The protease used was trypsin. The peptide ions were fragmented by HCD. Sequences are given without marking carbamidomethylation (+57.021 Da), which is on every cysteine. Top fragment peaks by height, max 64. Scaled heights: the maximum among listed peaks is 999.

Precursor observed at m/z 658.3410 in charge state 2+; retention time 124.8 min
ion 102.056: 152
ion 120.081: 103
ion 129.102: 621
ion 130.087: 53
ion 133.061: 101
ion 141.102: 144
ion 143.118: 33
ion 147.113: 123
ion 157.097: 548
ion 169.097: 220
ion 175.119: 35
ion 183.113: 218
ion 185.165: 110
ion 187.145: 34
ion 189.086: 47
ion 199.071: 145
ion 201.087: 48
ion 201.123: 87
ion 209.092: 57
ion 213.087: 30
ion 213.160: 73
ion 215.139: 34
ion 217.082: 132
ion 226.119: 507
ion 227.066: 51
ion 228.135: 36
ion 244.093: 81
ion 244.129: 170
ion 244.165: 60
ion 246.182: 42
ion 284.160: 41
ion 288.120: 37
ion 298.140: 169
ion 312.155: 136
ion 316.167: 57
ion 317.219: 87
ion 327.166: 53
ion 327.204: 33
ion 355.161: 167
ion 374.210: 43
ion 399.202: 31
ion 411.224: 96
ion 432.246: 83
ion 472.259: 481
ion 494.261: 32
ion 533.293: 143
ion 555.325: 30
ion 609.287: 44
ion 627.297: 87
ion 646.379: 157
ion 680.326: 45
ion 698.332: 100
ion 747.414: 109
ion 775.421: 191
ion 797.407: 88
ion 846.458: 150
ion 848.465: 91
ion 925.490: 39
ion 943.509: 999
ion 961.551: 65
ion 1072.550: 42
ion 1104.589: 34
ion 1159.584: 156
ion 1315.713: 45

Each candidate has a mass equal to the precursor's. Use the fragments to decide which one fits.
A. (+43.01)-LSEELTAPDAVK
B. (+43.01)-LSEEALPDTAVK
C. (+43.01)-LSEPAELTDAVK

Option: C; peptide: (+43.01)-LSEPAELTDAVK. b and y ions that find a matching peak: 10 for A, 10 for B and 14 for C.

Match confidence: 99%
Peak annotations: {"102.06": "E immonium", "129.10": "a1", "130.09": "y1-NH3", "141.10": "int. PA-CO", "147.11": "y1", "157.10": "b1", "169.10": "int. PA", "187.15": "int. LT-CO", "189.09": "int. SE-CO", "199.07": "int. SE-H2O", "201.09": "int. AE", "215.14": "int. LT", "217.08": "int. SE", "226.12": "b2-H2O", "244.13": "b2", "246.18": "y2", "288.12": "int. TDA", "298.14": "int. EPA", "317.22": "y3", "355.16": "b3-H2O", "411.22": "int. PAEL", "432.25": "y4", "472.26": "y9^2+", "533.29": "y5", "627.30": "int. PAELTD", "646.38": "y6", "775.42": "y7", "846.46": "y8", "943.51": "y9", "1072.55": "y10", "1159.58": "y11"}